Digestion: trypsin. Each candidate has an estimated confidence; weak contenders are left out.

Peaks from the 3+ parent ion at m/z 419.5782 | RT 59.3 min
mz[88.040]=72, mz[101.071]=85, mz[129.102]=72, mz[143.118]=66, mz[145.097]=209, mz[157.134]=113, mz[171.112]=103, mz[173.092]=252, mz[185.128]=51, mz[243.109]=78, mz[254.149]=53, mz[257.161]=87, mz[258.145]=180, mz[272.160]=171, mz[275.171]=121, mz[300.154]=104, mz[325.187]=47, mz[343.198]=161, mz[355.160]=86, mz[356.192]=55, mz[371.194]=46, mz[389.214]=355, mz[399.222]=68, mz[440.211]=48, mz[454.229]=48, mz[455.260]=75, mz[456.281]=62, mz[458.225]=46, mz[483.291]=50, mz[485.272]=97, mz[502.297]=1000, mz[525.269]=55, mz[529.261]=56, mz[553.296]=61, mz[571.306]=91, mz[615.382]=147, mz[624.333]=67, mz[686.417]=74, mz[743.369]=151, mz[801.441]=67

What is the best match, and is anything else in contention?
TAVALDAILNQK (firm, 99%)

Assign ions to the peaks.
275.171	y2
389.214	y3
502.297	y4
615.382	y5
686.417	y6
801.441	y7
173.092	b2
272.160	b3
343.198	b4
456.281	b5
571.306	b6
129.102	y1-H2O
257.161	y2-H2O
258.145	y2-NH3
485.272	y4-NH3
254.149	b3-H2O
325.187	b4-H2O
553.296	b6-H2O
624.333	b7-H2O
145.097	a2
143.118	internal-AV-CO
157.134	internal-AL-CO
171.112	internal-AV
185.128	internal-AL
243.109	internal-NQ
300.154	internal-ALD
356.192	internal-LNQ
371.194	internal-ALDA
399.222	internal-VALD
88.040	D immonium
101.071	Q immonium

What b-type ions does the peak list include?
b2, b3, b4, b5 and b6.

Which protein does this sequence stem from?
ATP synthase subunit alpha (SMACR_05959, A0A8S8ZW40), residues 217 to 228.

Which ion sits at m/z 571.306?
m/z 571.306 represents b6, namely the first 6 residues (TAVALD), charge 1+.